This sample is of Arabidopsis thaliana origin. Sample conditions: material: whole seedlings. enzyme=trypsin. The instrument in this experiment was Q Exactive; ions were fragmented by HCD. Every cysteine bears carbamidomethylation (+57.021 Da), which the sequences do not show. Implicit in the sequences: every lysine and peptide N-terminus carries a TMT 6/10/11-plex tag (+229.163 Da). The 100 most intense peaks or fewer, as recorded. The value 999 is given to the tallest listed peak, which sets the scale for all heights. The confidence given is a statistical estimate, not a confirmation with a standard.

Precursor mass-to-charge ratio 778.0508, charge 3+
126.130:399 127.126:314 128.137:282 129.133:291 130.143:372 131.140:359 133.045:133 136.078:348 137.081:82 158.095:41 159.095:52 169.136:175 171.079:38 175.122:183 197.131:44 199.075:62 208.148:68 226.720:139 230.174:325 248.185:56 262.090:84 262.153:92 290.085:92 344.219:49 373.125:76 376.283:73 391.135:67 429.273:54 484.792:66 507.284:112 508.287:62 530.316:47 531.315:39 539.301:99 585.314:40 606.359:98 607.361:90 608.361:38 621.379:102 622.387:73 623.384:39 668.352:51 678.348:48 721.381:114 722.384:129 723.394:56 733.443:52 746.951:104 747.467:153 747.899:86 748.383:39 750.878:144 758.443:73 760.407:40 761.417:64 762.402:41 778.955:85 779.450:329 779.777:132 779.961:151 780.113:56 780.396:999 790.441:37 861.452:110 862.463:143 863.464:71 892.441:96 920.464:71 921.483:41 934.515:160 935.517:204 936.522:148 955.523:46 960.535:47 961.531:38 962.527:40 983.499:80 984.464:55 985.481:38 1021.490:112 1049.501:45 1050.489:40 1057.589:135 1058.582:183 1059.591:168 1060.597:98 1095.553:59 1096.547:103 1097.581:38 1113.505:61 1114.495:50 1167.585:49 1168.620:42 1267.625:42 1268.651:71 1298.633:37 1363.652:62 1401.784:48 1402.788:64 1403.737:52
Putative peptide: NYVDM[+15.9949]DEYPVTTELQNR
Chance of being right: 0.99
Elemental formula: C97[13C]4H155N24[15N]O36S | Precursor error: +17.7 ppm | Share of listed intensity explained: 35% | Bonds covered: 10 of 16
What each peak is: reporter (126.130); reporter (127.126); reporter (128.137); reporter (129.133); reporter (130.143); reporter (131.140); imm. Y (136.078); imm. Y+i (137.081); y1-NH3 (158.095); y1 (175.122); intact tag (230.174); b1 (344.219); b2 (507.284); b2+i (508.287); y4 (530.316); b3 (606.359); b4 (721.381); y6 (760.407); y7 (861.452); y8 (960.535); y8+i (961.531); y8+2i (962.527); y9 (1057.589)